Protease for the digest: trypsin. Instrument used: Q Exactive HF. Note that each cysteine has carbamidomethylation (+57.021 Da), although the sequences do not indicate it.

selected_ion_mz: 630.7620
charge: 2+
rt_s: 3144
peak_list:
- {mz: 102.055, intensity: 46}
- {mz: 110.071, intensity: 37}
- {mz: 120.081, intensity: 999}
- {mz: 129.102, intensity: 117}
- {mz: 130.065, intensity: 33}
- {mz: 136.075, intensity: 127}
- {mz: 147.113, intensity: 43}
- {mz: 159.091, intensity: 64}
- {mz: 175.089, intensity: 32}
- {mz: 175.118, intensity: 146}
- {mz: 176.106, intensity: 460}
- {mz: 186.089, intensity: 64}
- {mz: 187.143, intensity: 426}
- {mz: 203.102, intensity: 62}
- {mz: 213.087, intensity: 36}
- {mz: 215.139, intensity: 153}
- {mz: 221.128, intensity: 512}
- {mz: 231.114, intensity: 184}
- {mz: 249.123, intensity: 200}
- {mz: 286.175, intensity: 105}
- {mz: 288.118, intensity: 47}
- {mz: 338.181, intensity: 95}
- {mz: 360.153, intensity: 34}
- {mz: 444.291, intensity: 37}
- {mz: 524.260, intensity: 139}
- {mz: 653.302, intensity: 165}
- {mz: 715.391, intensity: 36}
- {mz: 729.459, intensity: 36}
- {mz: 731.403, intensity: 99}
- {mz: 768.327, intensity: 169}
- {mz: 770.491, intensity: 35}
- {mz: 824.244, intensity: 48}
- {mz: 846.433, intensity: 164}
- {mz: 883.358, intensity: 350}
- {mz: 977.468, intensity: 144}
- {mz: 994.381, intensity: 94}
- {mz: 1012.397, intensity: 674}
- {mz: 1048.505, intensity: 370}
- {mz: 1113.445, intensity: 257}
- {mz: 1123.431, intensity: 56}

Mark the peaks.
175.118 is y(1) +R | 338.181 is y(2) +Y | 524.260 is y(3) +W | 653.302 is y(4) +E | 768.327 is y(5) +D | 883.358 is y(6) +D | 1012.397 is y(7) +E | 1113.445 is y(8) +T | 249.123 is b(2) +FT | 994.381 is y(7)-18 | 231.114 is b(2)-18 | 360.153 is b(3)-18 | 221.128 is a(2) | 102.055 is imm E | 120.081 is imm F | 136.075 is imm Y | 159.091 is imm W

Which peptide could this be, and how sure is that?
FTEDDEWYR
Match probability: 0.99

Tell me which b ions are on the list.
b2.